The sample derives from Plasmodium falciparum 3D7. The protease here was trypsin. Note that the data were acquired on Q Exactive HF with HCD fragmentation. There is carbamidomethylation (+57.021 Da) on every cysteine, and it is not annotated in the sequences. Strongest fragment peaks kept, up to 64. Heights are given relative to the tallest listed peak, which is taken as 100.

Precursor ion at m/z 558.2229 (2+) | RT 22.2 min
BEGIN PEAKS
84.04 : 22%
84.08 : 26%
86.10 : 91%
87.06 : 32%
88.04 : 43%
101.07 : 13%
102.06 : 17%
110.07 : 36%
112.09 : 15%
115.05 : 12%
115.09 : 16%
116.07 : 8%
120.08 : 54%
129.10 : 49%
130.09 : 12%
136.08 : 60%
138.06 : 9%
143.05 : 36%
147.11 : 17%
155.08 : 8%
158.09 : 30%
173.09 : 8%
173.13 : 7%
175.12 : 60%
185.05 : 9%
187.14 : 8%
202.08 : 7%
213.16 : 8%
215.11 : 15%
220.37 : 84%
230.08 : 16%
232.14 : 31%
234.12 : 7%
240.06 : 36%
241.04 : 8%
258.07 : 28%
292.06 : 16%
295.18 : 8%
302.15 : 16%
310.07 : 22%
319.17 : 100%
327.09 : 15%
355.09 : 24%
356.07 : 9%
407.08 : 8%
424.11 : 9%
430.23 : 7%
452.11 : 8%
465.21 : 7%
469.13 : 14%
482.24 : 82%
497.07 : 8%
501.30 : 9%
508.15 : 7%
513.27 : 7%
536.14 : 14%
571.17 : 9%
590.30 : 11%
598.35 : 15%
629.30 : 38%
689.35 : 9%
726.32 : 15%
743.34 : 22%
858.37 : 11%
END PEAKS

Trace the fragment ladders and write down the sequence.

The precursor at m/z 558.2229, charge 2+, has a neutral mass of 1114.431 Da.

y-ion ladder, read starting at the C-terminus, from H2O plus a proton (19.018):
y1 175.12: +156.10 = R
y2 232.14: +57.02 = G
y3 319.17: +87.03 = S
y4 482.24: +163.07 = Y
y5 629.30: +147.06 = F
y6 743.34: +114.04 = N
y7 858.37: +115.03 = D
Last y ion to whole peptide (MH+): 257.07 = possibly C(+57.02) + P

From the N-terminus, the b series, with one proton (1.007) as its origin:
b1 143.05: +142.04 = N with the terminal +27.99
b2 258.07: +115.02 = D

The spectrum is assigned to [Formyl]-NDDNFYSGR, calculated mass 1114.432 Da.

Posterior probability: 0.85
Identified fragments:
y1	175.12
y2	232.14
y3	319.17
y4	482.24
y5	629.30
y6	743.34
y7	858.37
b1	143.05
b2	258.07
y1-NH3	158.09
y2-NH3	215.11
y3-NH3	302.15
y4-NH3	465.21
y6-NH3	726.32
b2-H2O	240.06
b2-NH3	241.04
b3-H2O	355.09
b3-NH3	356.07
b4-H2O	469.13
a1	115.05
a2	230.08
imm N	87.06
imm D	88.04
imm R-NH3	112.09
imm F	120.08
imm Y	136.08